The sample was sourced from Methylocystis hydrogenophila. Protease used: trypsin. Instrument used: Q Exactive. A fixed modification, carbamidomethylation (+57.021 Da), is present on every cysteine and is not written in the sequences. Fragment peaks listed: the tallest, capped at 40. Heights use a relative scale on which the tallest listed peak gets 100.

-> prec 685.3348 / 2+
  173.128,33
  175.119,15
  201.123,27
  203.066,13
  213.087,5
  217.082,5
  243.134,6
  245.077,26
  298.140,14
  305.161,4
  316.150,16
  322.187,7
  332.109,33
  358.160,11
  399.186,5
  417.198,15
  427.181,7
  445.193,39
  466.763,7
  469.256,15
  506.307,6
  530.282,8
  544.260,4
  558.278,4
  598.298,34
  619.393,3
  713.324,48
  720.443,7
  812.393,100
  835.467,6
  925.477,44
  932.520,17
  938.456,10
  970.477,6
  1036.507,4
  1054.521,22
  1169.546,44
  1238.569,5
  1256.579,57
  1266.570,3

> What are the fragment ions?
y1 +R = 175.119 | y2 +F = 322.187 | y3 +F = 469.256 | y4 +E = 598.298 | y5 +D = 713.324 | y6 +V = 812.393 | y7 +I = 925.477 | y8 +E = 1054.521 | y9 +D = 1169.546 | y10 +S = 1256.579 | b2 +IS = 201.123 | b3 +D = 316.150 | b4 +E = 445.193 | b5 +I = 558.278 | y2-NH3 = 305.161 | y8-H2O = 1036.507 | y10-H2O = 1238.569 | b3-H2O = 298.140 | b4-H2O = 427.181 | a2 = 173.128 | a4 = 417.198 | a5 = 530.282 | int(SD) = 203.066 | int(DE-CO) = 217.082 | int(EI) = 243.134 | int(DE) = 245.077 | int(SDE) = 332.109 | int(DEI) = 358.160

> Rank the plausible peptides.
ISDEIVDEFFR
Conf.: 99%

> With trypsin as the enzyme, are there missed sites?
No site was missed.

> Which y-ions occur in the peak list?
y1, y2, y3, y4, y5, y6, y7, y8, y9 and y10.

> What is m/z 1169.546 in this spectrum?
m/z 1169.546 is due to y9, that is, the last 9 residues (DEIVDEFFR), charge 1+.